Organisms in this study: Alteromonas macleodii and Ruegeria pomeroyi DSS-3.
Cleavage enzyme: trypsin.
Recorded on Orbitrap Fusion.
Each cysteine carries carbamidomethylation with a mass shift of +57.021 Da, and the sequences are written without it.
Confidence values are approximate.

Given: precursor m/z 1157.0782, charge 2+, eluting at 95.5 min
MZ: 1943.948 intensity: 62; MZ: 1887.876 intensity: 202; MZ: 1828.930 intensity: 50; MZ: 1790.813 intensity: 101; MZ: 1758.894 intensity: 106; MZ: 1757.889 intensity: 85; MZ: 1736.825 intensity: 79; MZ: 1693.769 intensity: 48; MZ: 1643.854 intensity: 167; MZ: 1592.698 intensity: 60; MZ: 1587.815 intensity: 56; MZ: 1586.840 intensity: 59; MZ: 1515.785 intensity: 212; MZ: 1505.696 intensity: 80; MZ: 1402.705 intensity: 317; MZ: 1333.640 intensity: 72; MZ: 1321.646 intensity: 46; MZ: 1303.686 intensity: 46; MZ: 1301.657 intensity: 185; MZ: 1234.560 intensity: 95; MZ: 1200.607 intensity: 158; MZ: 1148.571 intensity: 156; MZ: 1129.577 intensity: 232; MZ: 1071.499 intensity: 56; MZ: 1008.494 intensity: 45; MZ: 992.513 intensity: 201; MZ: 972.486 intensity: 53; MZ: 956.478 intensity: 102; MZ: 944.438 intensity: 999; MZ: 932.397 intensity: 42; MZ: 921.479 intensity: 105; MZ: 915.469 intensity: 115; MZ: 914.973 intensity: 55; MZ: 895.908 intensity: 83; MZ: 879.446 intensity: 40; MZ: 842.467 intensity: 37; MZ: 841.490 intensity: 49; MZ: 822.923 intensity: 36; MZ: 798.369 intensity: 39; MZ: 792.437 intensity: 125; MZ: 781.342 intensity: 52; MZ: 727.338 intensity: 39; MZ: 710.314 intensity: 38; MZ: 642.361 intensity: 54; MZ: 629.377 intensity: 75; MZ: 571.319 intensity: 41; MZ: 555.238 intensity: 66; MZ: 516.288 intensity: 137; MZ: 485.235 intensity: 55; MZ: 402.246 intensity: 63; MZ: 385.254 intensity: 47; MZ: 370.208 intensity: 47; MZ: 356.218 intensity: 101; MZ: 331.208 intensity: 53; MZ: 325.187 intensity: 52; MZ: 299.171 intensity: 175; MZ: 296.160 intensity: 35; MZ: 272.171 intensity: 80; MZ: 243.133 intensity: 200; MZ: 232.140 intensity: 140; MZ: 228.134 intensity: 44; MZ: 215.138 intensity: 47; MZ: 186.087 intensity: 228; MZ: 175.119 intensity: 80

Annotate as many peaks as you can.
y1 at 175.12, b2 at 186.09, int LT at 215.14, int NL at 228.13, y2 at 232.14, b3 at 299.17, y3 at 331.21, b4 at 370.21, y4 at 402.25, b5 at 485.24, y5 at 516.29, y6 at 629.38, b8-NH3 at 710.31, b8 at 727.34, b9-NH3 at 781.34, y7 at 792.44, b9 at 798.37, y17++ at 879.45, y18++ at 914.97, y18++ isotope at 915.47, y8 at 921.48, y19++ at 972.49, y9 at 992.51, y10 at 1129.58, precursor-NH3++ at 1148.57, y11 at 1200.61, y12 at 1301.66, b14 at 1321.65, y13 at 1402.71, y14 at 1515.79, y15 at 1586.84, y16 at 1643.85, y17 at 1757.89, y17 isotope at 1758.89, y18 at 1828.93, y19 at 1943.95

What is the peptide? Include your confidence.
ANLADANGALTTAHAEYINAVGR (confidence 99%)

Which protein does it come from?
Type I secretion outer membrane protein, TolC family (SPO1240, Q5LU19, Ruegeria pomeroyi), residues 202 to 224.